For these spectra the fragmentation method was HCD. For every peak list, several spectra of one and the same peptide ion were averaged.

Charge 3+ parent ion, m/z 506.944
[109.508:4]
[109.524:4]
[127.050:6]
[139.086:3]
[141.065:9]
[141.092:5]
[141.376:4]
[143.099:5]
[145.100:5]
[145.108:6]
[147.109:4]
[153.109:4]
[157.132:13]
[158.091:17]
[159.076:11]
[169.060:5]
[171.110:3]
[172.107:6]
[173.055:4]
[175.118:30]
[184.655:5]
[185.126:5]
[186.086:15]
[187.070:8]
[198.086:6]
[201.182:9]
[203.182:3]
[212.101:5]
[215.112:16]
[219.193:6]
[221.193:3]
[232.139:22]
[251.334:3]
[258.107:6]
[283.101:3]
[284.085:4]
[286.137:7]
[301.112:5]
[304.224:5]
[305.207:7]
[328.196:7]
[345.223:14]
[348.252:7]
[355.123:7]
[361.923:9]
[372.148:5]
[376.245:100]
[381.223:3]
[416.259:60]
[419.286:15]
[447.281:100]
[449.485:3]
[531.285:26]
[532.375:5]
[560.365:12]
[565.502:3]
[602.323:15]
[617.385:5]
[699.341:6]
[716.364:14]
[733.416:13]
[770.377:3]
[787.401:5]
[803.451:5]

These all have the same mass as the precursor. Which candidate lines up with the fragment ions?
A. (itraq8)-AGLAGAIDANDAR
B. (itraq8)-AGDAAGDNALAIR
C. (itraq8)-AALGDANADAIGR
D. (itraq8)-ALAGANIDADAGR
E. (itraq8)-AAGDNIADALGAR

Option C, (itraq8)-AALGDANADAIGR. The number of matched b and y ions is 3 for A, 2 for B, 13 for C, 5 for D and 5 for E.

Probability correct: 99%
Interpreted peaks: 157.132 is internal-AL-CO; 158.091 is y(1)-NH3; 159.076 is internal-DA-CO; 171.110 is internal-LG; 173.055 is internal-GD; 175.118 is y(1); 185.126 is internal-AL; 186.086 is internal-AN; 187.070 is internal-DA; 215.112 is y(2)-NH3; 232.139 is y(2); 258.107 is internal-ADA; 286.137 is internal-LGD; 301.112 is internal-DAN; 305.207 is tag ion; 328.196 is y(3)-NH3; 345.223 is y(3); 348.252 is a(1); 372.148 is internal-DANA; 376.245 is b(1); 416.259 is y(4); 419.286 is a(2); 447.281 is b(2); 531.285 is y(5); 532.375 is a(3); 560.365 is b(3); 602.323 is y(6); 617.385 is b(4); 699.341 is y(7)-NH3; 716.364 is y(7); 770.377 is y(8)-NH3; 787.401 is y(8); 803.451 is b(6)